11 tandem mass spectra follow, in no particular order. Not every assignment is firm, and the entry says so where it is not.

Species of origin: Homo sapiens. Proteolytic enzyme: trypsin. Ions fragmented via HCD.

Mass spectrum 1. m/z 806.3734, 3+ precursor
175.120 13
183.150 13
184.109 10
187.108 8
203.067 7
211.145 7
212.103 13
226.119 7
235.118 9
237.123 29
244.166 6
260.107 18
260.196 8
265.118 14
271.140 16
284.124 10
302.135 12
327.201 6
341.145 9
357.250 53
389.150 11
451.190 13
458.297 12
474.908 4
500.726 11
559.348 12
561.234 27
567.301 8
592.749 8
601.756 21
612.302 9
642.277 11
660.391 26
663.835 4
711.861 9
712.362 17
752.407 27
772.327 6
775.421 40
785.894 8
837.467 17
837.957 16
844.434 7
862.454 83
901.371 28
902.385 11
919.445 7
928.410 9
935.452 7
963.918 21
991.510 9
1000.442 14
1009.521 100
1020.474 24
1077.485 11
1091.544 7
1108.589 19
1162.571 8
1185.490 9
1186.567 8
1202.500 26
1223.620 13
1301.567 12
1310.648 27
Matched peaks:
| m/z | ion |
|---|---|
| 260.196 | y2 |
| 357.250 | y3 |
| 458.297 | y4 |
| 559.348 | y5 |
| 660.391 | y6 |
| 775.421 | y7 |
| 862.454 | y8 |
| 1009.521 | y9 |
| 1108.589 | y10 |
| 1223.620 | y11 |
| 1310.648 | y12 |
| 844.434 | y8-H2O |
| 991.510 | y9-H2O |
| 183.150 | int PI-CO |
| 187.108 | int VS |
| 203.067 | int SD |
| 211.145 | int PI |
| 284.124 | int VSD-H2O |
| 302.135 | int VSD |
ID: [+43.0058]-MQEAM[+15.9949]TQEVSDVFSDTTTPIK (55%); alternatively [+43.0058]-M[+15.9949]QEAMTQEVSDVFSDTTTPIK (30%)
The fragments leave the site open.
Organism: Homo sapiens

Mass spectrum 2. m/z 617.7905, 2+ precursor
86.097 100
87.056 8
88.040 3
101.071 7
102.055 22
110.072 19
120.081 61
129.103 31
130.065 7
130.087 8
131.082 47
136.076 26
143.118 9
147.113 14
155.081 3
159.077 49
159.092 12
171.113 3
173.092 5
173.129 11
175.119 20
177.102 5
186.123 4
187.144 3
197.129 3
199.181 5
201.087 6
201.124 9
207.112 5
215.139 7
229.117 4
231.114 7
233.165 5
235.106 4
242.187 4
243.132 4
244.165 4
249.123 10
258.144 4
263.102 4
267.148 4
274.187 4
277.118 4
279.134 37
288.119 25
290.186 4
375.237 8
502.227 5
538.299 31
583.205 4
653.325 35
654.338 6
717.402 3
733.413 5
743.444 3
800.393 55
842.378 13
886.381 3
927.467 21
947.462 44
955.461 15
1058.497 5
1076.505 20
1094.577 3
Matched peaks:
| m/z | ion |
|---|---|
| 175.119 | y1 |
| 274.187 | y2 |
| 375.237 | y3 |
| 538.299 | y4 |
| 653.325 | y5 |
| 800.393 | y6 |
| 947.462 | y7 |
| 1076.505 | y8 |
| 159.077 | b2 |
| 288.119 | b3 |
| 1058.497 | y8-H2O |
| 131.082 | a2 |
| 173.092 | int AE-CO |
| 173.129 | int TV-CO |
| 201.087 | int AE |
| 201.124 | int TV |
| 235.106 | int FN[+0.9840]-CO |
| 249.123 | int EF-CO |
| 263.102 | int FN[+0.9840] |
| 277.118 | int EF |
| 102.055 | immonium E |
| 120.081 | immonium F |
| 136.076 | immonium Y |
ID: SAEFFN[+0.9840]YTVR (99%)
Precursor error: -0.1 ppm; Organism: Homo sapiens

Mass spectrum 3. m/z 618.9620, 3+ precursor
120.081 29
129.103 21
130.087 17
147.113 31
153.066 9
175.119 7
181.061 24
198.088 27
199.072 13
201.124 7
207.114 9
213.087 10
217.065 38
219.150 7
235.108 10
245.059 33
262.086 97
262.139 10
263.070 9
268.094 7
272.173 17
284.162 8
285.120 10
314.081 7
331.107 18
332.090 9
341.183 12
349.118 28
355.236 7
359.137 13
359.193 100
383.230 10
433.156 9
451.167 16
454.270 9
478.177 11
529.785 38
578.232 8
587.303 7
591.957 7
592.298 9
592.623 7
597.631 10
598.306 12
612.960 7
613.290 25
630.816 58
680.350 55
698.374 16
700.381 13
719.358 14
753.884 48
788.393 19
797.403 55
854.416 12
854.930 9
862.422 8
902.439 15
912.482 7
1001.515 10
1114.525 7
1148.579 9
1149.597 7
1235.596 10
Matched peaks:
| m/z | ion |
|---|---|
| 147.113 | y1 |
| 262.139 | y2 |
| 359.193 | y3 |
| 698.374 | y6 |
| 529.785 | y9++ |
| 587.303 | y10++ |
| 630.816 | y11++ |
| 680.350 | y12++ |
| 753.884 | y13++ |
| 797.403 | y14++ |
| 854.416 | y15++ |
| 262.086 | b2 |
| 349.118 | b3 |
| 129.103 | y1-H2O |
| 130.087 | y1-NH3 |
| 341.183 | y3-H2O |
| 788.393 | y14-H2O++ |
| 198.088 | b2-CH4SO |
| 245.059 | b2-NH3 |
| 285.120 | b3-CH4SO |
| 331.107 | b3-H2O |
| 332.090 | b3-NH3 |
| 478.177 | b4-H2O |
| 578.232 | b5-NH3 |
| 597.631 | precursor-CH4SO+++ |
| 612.960 | precursor-H2O+++ |
| 613.290 | precursor-NH3+++ |
| 207.114 | int SF-CO |
| 213.087 | int PD |
| 235.108 | int SF |
| 120.081 | immonium F |
ID: M[+15.9949]NSFVSDFGRPLEPDK (99%)
Precursor error: +1.3 ppm; Organism: Homo sapiens

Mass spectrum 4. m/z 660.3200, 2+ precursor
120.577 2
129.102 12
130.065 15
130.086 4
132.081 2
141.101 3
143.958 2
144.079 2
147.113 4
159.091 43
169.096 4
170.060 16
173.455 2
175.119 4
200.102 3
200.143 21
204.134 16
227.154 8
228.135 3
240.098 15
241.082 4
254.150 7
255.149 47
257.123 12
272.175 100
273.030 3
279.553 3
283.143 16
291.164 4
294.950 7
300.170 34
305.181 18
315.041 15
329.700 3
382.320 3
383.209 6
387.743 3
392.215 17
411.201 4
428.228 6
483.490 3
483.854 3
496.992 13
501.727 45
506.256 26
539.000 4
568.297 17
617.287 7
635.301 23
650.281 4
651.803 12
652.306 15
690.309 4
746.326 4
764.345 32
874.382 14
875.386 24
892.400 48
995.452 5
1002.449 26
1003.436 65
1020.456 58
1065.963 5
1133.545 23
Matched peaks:
| m/z | ion |
|---|---|
| 147.113 | y1 |
| 204.134 | y2 |
| 305.181 | y3 |
| 392.215 | y4 |
| 506.256 | y5 |
| 635.301 | y6 |
| 764.345 | y7 |
| 892.400 | y8 |
| 1020.456 | y9 |
| 1133.545 | y10 |
| 300.170 | b2 |
| 428.228 | b3 |
| 129.102 | y1-H2O |
| 130.086 | y1-NH3 |
| 617.287 | y6-H2O |
| 746.326 | y7-H2O |
| 874.382 | y8-H2O |
| 1002.449 | y9-H2O |
| 1003.436 | y9-NH3 |
| 501.727 | y9-H2O++ |
| 411.201 | b3-NH3 |
| 272.175 | a2 |
| 651.803 | precursor-NH3++ |
| 257.123 | int QQ |
| 159.091 | immonium W |
| 652.306 | precursor-NH3++ iso1 |
ID: WLQQEQ[+0.9840]NSTGK (85%); alternatively another sequence or form (15%)
Precursor error: +7.6 ppm; Organism: Homo sapiens

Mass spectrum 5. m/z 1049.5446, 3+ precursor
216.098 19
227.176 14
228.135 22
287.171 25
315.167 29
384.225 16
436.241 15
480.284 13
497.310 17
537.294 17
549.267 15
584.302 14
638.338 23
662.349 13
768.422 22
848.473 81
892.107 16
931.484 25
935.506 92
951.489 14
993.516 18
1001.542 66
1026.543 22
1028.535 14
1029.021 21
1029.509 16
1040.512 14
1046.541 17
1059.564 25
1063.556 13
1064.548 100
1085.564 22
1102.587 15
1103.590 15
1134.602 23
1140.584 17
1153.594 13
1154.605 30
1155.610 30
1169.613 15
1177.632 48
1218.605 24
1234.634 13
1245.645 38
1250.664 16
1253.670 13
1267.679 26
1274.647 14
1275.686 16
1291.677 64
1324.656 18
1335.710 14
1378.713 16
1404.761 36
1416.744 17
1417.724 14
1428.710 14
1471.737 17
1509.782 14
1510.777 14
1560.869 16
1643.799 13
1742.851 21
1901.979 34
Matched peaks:
| m/z | ion |
|---|---|
| 436.241 | y4 |
| 537.294 | y5 |
| 638.338 | y6 |
| 848.473 | y8 |
| 935.506 | y9 |
| 1064.548 | y10 |
| 1177.632 | y11 |
| 1291.677 | y12 |
| 1404.761 | y13 |
| 1901.979 | y18 |
| 951.489 | y18++ |
| 1169.613 | y21++ |
| 216.098 | b3 |
| 315.167 | b4 |
| 549.267 | b6 |
| 662.349 | b7 |
| 1059.564 | b10 |
| 1245.645 | b11 |
| 1471.737 | b13 |
| 1643.799 | b15 |
| 1742.851 | b16 |
| 1046.541 | y10-H2O |
| 1274.647 | y12-NH3 |
| 1234.634 | y22-NH3++ |
| 287.171 | a4 |
| 228.135 | int LN |
| 384.225 | int GVLN |
| 584.302 | int FLHW |
ID: GSAVYAIFLHWPEN[+0.9840]GVLNLESPITTSTTK (99%)
Precursor error: +4.7 ppm; Organism: Homo sapiens

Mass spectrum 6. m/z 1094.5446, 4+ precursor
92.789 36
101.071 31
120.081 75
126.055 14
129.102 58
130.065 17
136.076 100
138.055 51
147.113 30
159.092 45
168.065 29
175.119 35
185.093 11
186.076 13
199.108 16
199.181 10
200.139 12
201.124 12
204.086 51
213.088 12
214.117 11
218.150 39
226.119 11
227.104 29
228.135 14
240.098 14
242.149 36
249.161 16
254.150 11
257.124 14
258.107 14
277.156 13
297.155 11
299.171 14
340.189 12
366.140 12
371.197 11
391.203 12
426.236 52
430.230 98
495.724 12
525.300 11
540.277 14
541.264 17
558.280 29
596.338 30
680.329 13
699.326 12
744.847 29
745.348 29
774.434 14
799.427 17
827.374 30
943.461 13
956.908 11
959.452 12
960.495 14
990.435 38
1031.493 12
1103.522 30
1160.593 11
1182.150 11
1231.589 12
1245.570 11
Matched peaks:
| m/z | ion |
|---|---|
| 147.113 | y1 |
| 218.150 | y2 |
| 430.230 | y4 |
| 558.280 | y5 |
| 799.427 | y7 |
| 699.326 | b6 |
| 827.374 | b7 |
| 990.435 | b8 |
| 495.724 | b8++ |
| 1103.522 | b9 |
| 1231.589 | b10 |
| 680.329 | b11++ |
| 744.847 | b12++ |
| 1031.493 | b17++ |
| 129.102 | y1-H2O |
| 200.139 | y2-H2O |
| 201.124 | y2-NH3 |
| 540.277 | y5-H2O |
| 541.264 | y5-NH3 |
| 185.093 | int PS |
| 199.108 | int PE-CO |
| 213.088 | int PD |
| 226.119 | int QP |
| 227.104 | int PE |
| 228.135 | int VQ |
| 240.098 | int QE-H2O |
| 242.149 | int LQ |
| 249.161 | int YL-CO |
| 257.124 | int QQ |
| 258.107 | int QE |
| 277.156 | int YL |
| 299.171 | int QVA |
| 426.236 | int PSLQ |
| 525.300 | int PSLQV |
| 596.338 | int PSLQVA |
| 101.071 | immonium Q |
| 120.081 | immonium F |
| 136.076 | immonium Y |
| 745.348 | b12++ iso1 |
ID: RGPEC[+57.0215]VQYLQQEYLPSLQVAPEIIQEFC[+57.0215]QALQQPDAK picked at isotope +1 (70%); alternatively RGPEC[+57.0215]VQYLQQEYLPSLQVAPEIIQ[+0.9840]EFC[+57.0215]QALQQPDAK (5%); alternatively RGPEC[+57.0215]VQYLQQEYLPSLQVAPEIIQEFC[+57.0215]Q[+0.9840]ALQQPDAK (5%); alternatively RGPEC[+57.0215]VQYLQQEYLPSLQ[+0.9840]VAPEIIQEFC[+57.0215]QALQQPDAK (5%)
Organism: Homo sapiens

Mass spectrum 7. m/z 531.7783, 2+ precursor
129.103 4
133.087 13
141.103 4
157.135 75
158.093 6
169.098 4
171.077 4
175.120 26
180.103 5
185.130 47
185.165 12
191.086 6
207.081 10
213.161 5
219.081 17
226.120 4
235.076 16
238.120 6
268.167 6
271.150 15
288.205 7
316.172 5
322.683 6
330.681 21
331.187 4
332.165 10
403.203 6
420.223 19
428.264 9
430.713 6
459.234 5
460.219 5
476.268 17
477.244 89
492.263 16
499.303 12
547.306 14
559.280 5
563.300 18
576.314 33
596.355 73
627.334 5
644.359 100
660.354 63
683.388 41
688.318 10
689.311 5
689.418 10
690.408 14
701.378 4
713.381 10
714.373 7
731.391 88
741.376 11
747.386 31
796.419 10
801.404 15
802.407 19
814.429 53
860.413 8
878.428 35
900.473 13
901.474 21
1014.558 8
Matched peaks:
| m/z | ion |
|---|---|
| 175.120 | y1 |
| 288.205 | y2 |
| 476.268 | y4 |
| 547.306 | y5 |
| 644.359 | y6 |
| 322.683 | y6++ |
| 731.391 | y7 |
| 878.428 | y8 |
| 185.130 | b2 |
| 332.165 | b3 |
| 158.093 | y1-NH3 |
| 627.334 | y6-NH3 |
| 713.381 | y7-H2O |
| 814.429 | y8-CH4SO |
| 860.413 | y8-H2O |
| 430.713 | y8-H2O++ |
| 268.167 | b3-CH4SO |
| 157.135 | a2 |
| 226.120 | int PAG |
ID: ALM[+15.9949]SPAGMLR (95%)
Precursor error: +5.5 ppm; Organism: Homo sapiens

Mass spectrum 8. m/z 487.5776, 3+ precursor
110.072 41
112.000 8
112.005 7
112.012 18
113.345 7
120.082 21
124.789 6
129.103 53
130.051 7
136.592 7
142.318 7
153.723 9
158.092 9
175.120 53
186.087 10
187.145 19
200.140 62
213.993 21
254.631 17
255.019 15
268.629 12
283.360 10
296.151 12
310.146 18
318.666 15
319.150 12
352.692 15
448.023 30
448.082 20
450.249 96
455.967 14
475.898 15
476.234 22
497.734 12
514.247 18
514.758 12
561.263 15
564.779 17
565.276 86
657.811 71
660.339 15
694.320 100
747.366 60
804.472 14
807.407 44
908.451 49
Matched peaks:
| m/z | ion |
|---|---|
| 175.120 | y1 |
| 450.249 | y3 |
| 565.276 | y4 |
| 694.320 | y5 |
| 807.407 | y6 |
| 908.451 | y7 |
| 158.092 | y1-NH3 |
| 564.779 | y9-H2O++ |
| 657.811 | y11-H2O++ |
| 268.629 | b5-NH3++ |
| 319.150 | b6-NH3++ |
| 497.734 | b9-NH3++ |
| 110.072 | immonium H |
| 120.082 | immonium F |
ID: KGQ[+0.9840]THTLEDFQR (98%)
Precursor error: +3.7 ppm; Organism: Homo sapiens

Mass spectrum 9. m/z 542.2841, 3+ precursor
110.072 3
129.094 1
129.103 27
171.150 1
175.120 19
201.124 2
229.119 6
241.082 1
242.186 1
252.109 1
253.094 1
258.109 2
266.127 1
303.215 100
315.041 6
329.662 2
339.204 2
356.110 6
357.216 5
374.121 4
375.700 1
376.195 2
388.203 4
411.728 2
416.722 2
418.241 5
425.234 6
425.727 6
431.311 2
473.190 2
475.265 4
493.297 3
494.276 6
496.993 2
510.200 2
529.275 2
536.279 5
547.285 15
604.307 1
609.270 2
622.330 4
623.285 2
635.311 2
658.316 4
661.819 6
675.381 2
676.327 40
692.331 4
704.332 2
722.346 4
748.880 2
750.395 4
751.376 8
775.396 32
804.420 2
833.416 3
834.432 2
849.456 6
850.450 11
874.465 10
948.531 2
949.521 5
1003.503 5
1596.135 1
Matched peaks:
| m/z | ion |
|---|---|
| 175.120 | y1 |
| 303.215 | y2 |
| 418.241 | y3 |
| 547.285 | y4 |
| 676.327 | y5 |
| 775.396 | y6 |
| 388.203 | y6++ |
| 874.465 | y7 |
| 1003.503 | y8 |
| 692.331 | y11++ |
| 748.880 | y12++ |
| 242.186 | b2 |
| 357.216 | b3 |
| 494.276 | b4 |
| 622.330 | b5 |
| 751.376 | b6 |
| 376.195 | b6++ |
| 850.450 | b7 |
| 425.727 | b7++ |
| 949.521 | b8 |
| 475.265 | b8++ |
| 604.307 | b10++ |
| 661.819 | b11++ |
| 529.275 | y4-H2O |
| 658.316 | y5-H2O |
| 329.662 | y5-H2O++ |
| 339.204 | b3-H2O |
| 833.416 | b7-NH3 |
| 416.722 | b7-H2O++ |
| 536.279 | precursor-H2O+++ |
| 201.124 | int LN[+0.9840]-CO |
| 229.119 | int LN[+0.9840] |
| 253.094 | int N[+0.9840]H |
| 258.109 | int QE |
| 266.127 | int HQ |
| 356.110 | int EED-H2O |
| 374.121 | int EED |
| 473.190 | int VEED |
| 510.200 | int N[+0.9840]HQE |
| 110.072 | immonium H |
ID: KLN[+0.9840]HQEVVEEDKR (80%); alternatively KLNHQ[+0.9840]EVVEEDKR (20%)
The fragments leave the site open.
Organism: Homo sapiens

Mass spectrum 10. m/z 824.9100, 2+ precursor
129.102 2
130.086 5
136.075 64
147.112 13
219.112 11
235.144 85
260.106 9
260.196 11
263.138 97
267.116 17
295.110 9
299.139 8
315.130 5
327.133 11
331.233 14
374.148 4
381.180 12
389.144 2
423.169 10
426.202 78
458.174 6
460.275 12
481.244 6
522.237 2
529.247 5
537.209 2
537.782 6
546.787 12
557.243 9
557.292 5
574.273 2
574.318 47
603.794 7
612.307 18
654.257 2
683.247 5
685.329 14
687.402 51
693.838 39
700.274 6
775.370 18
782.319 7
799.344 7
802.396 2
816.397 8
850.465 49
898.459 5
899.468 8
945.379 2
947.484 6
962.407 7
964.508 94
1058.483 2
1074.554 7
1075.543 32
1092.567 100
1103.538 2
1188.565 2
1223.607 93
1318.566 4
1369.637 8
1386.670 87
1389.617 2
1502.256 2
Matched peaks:
| m/z | ion |
|---|---|
| 147.112 | y1 |
| 260.196 | y2 |
| 331.233 | y3 |
| 460.275 | y4 |
| 574.318 | y5 |
| 687.402 | y6 |
| 850.465 | y7 |
| 964.508 | y8 |
| 1092.567 | y9 |
| 546.787 | y9++ |
| 1223.607 | y10 |
| 612.307 | y10++ |
| 1386.670 | y11 |
| 693.838 | y11++ |
| 775.370 | y12++ |
| 263.138 | b2 |
| 426.202 | b3 |
| 557.243 | b4 |
| 799.344 | b6 |
| 962.407 | b7 |
| 1318.566 | b10 |
| 1389.617 | b11 |
| 129.102 | y1-H2O |
| 130.086 | y1-NH3 |
| 557.292 | y5-NH3 |
| 947.484 | y8-NH3 |
| 1074.554 | y9-H2O |
| 1075.543 | y9-NH3 |
| 537.782 | y9-H2O++ |
| 603.794 | y10-NH3++ |
| 1369.637 | y11-NH3 |
| 685.329 | y11-NH3++ |
| 782.319 | b6-NH3 |
| 945.379 | b7-NH3 |
| 235.144 | a2 |
| 529.247 | a4 |
| 816.397 | precursor-NH3++ |
| 260.106 | int MQ |
| 267.116 | int YM-CO |
| 295.110 | int YM |
| 299.139 | int YY-CO |
| 315.130 | int NEA |
| 327.133 | int YY |
| 374.148 | int MQN |
| 423.169 | int YMQ |
| 458.174 | int YYM |
| 537.209 | int YMQN |
| 136.075 | immonium Y |
ID: VYYMQNYINEALK (99%)
Precursor error: +5.3 ppm; Organism: Homo sapiens

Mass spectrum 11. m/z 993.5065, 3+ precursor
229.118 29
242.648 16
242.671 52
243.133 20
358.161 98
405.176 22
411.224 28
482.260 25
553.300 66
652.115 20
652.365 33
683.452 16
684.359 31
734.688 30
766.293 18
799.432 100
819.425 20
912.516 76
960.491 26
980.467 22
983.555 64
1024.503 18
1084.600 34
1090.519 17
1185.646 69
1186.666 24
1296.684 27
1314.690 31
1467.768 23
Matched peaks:
| m/z | ion |
|---|---|
| 411.224 | y3 |
| 482.260 | y4 |
| 553.300 | y5 |
| 652.365 | y6 |
| 799.432 | y7 |
| 912.516 | y8 |
| 983.555 | y9 |
| 1084.600 | y10 |
| 1185.646 | y11 |
| 1314.690 | y12 |
| 229.118 | b2 |
| 358.161 | b3 |
| 684.359 | b7 |
| 960.491 | b9 |
| 1296.684 | y12-H2O |
| 1467.768 | y14-NH3 |
| 243.133 | int EL |
| 405.176 | int QFE |
ID: LDELGGVYLQFEEGLETTALFVAATYK picked at isotope +1 (85%); alternatively another sequence or form (15%)
Organism: Homo sapiens